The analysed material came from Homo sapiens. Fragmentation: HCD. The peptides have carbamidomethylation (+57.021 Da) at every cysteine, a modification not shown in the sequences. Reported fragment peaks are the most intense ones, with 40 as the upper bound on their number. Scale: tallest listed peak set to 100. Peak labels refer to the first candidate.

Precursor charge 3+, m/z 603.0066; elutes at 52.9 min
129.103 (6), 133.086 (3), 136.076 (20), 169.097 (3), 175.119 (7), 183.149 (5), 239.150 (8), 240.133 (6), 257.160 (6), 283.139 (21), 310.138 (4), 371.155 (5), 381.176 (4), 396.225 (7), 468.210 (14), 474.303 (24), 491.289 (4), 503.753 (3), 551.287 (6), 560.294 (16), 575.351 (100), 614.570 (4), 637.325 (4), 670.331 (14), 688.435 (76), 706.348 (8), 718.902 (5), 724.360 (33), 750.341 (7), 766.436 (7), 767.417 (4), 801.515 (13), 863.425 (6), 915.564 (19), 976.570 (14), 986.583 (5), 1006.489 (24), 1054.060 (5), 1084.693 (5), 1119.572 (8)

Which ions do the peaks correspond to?
175.119: y1+, 474.303: y4+, 575.351: y5+, 688.435: y6+, 801.515: y7+, 915.564: y8+, 986.583: y9+, 257.160: b2+, 637.325: b6+, 724.360: b7+, 1006.489: b10+, 503.753: b10++, 1119.572: b11+, 560.294: b11++, 767.417: b15++, 718.902: y14-NH3++, 239.150: b2-H2O+, 240.133: b2-NH3+, 169.097: b3-NH3++, 706.348: b7-H2O+, 551.287: b11-H2O++, 283.139: internal PAN, 310.138: internal PPD, 371.155: internal PDAS, 381.176: internal PPDA, 396.225: internal PANL, 468.210: internal PPDAS

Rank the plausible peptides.
KQPPDASPANLLTSLVR, 99%

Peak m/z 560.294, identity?
m/z 560.294 is assigned as b11++, that is, the first 11 residues (KQPPDASPANL), charge 2+.

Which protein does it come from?
Nuclear receptor subfamily 4immunitygroup A member 1 (NR4A1, P22736), residues 354 to 370.

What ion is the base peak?
It is y5+ at m/z 575.351: the last 5 residues (TSLVR), charge 1+.

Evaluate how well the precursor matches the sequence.
The calculated value is m/z 603.0073, and the resulting error is -1.1 ppm.